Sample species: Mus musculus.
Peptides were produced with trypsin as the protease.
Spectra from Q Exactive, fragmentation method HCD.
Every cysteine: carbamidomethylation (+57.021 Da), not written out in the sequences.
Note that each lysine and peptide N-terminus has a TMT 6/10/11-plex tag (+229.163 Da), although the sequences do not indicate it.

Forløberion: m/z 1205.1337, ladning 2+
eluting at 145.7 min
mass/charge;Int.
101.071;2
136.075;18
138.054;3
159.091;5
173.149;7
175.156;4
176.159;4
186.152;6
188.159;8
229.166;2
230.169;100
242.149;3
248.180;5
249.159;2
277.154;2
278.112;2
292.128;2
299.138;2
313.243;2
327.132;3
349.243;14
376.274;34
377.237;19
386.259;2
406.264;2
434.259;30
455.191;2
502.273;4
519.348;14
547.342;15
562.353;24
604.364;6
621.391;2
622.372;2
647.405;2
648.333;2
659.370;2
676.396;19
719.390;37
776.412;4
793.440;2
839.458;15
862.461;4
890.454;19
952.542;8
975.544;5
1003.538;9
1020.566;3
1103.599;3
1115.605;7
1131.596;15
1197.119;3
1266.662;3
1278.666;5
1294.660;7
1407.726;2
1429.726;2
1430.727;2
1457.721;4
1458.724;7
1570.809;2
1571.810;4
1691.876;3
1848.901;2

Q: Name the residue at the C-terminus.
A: K, that is, lysine.

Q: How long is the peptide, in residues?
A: Peptide length = 16 residues.

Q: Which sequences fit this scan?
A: FGIGDGNLQYYLYNWK, 99%

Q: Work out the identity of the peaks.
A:
  376.274 y(1)
  562.353 y(2)
  676.396 y(3)
  839.458 y(4)
  952.542 y(5)
  1115.605 y(6)
  1278.666 y(7)
  377.237 b(1)
  434.259 b(2)
  547.342 b(3)
  604.364 b(4)
  719.390 b(5)
  776.412 b(6)
  890.454 b(7)
  1003.538 b(8)
  1131.596 b(9)
  1294.660 b(10)
  1457.721 b(11)
  1570.809 b(12)
  659.370 y(3)-NH3
  349.243 a(1)
  406.264 a(2)
  519.348 a(3)
  862.461 a(7)
  975.544 a(8)
  1103.599 a(9)
  1266.662 a(10)
  1429.726 a(11)
  242.149 internal LQ
  249.159 internal YL-CO
  277.154 internal YL
  278.112 internal YN
  292.128 internal QY
  299.138 internal YY-CO
  327.132 internal YY
  455.191 internal QYY
  101.071 immonium Q
  136.075 immonium Y
  159.091 immonium W
  230.169 cleaved tag
  1430.727 a(11) 13C
  1458.724 b(11) 13C
  1571.810 b(12) 13C

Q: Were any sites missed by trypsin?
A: No missed sites.

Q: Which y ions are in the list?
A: y1, y2, y3, y4, y5, y6 and y7.

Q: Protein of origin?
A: Glycylpeptide N-tetradecanoyltransferase 1 (Nmt1, O70310), residues 467 to 482.

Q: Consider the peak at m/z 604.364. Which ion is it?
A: The peak at m/z 604.364 comes from b(4), that is, the first 4 residues (FGIG), charge 1+.